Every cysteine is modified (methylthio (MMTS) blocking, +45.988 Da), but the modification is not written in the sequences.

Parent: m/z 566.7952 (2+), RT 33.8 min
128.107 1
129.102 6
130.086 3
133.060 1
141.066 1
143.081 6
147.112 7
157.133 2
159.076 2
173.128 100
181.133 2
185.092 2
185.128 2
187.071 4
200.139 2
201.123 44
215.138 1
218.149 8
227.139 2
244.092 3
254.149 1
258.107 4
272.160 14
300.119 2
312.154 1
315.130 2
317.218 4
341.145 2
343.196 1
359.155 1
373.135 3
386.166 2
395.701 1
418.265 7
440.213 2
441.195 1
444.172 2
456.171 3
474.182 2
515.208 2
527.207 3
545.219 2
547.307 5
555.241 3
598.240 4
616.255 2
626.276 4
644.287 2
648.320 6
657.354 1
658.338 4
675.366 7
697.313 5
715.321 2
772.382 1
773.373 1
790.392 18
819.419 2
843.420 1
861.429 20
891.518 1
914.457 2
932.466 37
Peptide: SLAADQETVAK
Assignment confidence: 99%
Competing matches: n/a
Modified residues: none; Chemical formula: C47H81N13O19; Precursor mass error: -1.2 ppm; Cleavages seen: 9 of 10; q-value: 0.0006; Measured neutral mass: 1131.576 Da; Order not fixed by the main ion series: S1-L2
Peak annotations: y1 +K (147.112), y2 +A (218.149), y3 +V (317.218), y4 +T (418.265), y5 +E (547.307), y6 +Q (675.366), y7 +D (790.392), y7^2 (395.701), y8 +A (861.429), y9 +A (932.466), b2 +SL (201.123), b3 +A (272.160), b4 +A (343.196), b7 +DQE (715.321), y1-H2O (129.102), y1-NH3 (130.086), y2-H2O (200.139), y6-H2O (657.354), y6-NH3 (658.338), y7-H2O (772.382), y7-NH3 (773.373), y8-H2O (843.420), y9-H2O (914.457), b3-H2O (254.149), b5-H2O (440.213), b7-H2O (697.313), a2 (173.128), int AA (143.081), int LA-CO (157.133), int AD-CO (159.076), int LA (185.128), int AD (187.071), int DQ (244.092), int QE (258.107), int ADQ (315.130), int QET-H2O (341.145), int QET (359.155), int DQE (373.135), int AADQ (386.166), int ADQE (444.172), int DQET (474.182)

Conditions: Taxonomy: Marchantia polymorpha. Proteins were proteolysed with trypsin. The mass spectrometer used was Orbitrap Exploris 480, with HCD as the fragmentation method.